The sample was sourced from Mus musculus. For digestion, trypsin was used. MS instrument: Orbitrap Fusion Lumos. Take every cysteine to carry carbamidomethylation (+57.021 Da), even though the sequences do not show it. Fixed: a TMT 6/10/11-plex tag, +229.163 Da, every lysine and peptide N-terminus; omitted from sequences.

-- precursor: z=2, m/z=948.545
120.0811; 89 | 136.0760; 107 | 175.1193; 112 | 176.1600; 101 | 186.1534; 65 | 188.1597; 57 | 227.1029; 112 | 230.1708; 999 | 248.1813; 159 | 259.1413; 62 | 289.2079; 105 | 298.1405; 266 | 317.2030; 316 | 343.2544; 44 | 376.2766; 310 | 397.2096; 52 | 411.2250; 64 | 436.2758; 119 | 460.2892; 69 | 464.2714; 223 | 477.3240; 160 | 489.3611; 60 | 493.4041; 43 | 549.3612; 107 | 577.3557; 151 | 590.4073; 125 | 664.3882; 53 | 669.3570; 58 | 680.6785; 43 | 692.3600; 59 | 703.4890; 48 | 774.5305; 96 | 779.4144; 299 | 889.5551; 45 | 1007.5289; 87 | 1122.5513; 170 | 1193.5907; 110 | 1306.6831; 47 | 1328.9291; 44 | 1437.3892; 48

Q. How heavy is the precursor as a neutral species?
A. 1895.075 Da [(m/z − 1.00728) × 2].

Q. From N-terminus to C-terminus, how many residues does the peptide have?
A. Residue count: 13.

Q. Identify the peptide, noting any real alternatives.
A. SFLSDIDDALLTK
Posterior probability: 99%

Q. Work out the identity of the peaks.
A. Imm-F at 120.0811 | tag ion at 230.1708 | a1 at 289.2079 | b1 at 317.2030 | y1 at 376.2766 | a2 at 436.2758 | b2 at 464.2714 | y2 at 477.3240 | a3 at 549.3612 | b3 at 577.3557 | y3 at 590.4073 | b4 at 664.3882 | y4 at 703.4890 | y5 at 774.5305 | b5 at 779.4144 | y6 at 889.5551 | b7 at 1007.5289 | b8 at 1122.5513 | b9 at 1193.5907 | b10 at 1306.6831

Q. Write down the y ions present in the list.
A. y1, y2, y3, y4, y5 and y6.

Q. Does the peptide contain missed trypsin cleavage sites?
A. No missed cleavages.